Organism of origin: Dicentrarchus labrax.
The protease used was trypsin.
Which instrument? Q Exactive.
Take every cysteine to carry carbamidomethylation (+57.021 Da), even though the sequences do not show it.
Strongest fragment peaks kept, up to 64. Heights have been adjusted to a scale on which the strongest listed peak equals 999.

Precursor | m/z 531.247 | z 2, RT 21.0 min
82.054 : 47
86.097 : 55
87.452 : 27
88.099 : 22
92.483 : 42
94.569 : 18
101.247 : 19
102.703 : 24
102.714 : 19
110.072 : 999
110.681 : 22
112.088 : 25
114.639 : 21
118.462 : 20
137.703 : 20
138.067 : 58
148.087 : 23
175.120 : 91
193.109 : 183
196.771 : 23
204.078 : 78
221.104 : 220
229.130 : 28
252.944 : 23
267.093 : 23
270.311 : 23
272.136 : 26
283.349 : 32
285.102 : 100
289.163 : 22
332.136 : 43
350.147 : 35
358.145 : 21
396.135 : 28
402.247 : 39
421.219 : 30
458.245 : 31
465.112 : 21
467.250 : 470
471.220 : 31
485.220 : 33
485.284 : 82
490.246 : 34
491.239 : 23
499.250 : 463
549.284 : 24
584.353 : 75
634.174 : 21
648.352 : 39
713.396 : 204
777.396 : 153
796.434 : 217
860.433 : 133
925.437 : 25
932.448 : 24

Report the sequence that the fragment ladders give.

Precursor (2+) at m/z 531.247: neutral mass 1060.479 Da.

y series, C-terminal end first, starting from the mass of water plus a proton (19.018):
y1 175.120: +156.102 = R
y2 289.163: +114.043 = N
y3 402.247: +113.084 = L/I
y4 549.284: +147.037 = M(+15.99)
y5 648.352: +99.068 = V
y6 777.396: +129.044 = E
Final y -> MH+: 284.09 = maybe H + M(+15.99); order not shown

Together the steps give (284.09 Da)EVM[Oxidation]LNR, with each open stretch written as its mass. Each L may be isoleucine.

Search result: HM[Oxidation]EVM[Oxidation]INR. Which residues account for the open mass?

284.09 = HM[Oxidation] (calculated 284.094)
Total: 1060.479 Da calculated, 1060.479 Da from the precursor.

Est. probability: 99%
Peak assignments:
m/z 175.120: y1
m/z 289.163: y2
m/z 402.247: y3
m/z 549.284: y4
m/z 648.352: y5
m/z 777.396: y6
m/z 285.102: b2
m/z 272.136: y2-NH3
m/z 485.284: y4-CH4SO
m/z 584.353: y5-CH4SO
m/z 713.396: y6-CH4SO
m/z 860.433: y7-CH4SO
m/z 221.104: b2-CH4SO
m/z 267.093: b2-H2O
m/z 350.147: b3-CH4SO
m/z 396.135: b3-H2O
m/z 499.250: prec-CH4SO++
m/z 86.097: immonium L/I
m/z 110.072: immonium H
m/z 112.088: immonium R-NH3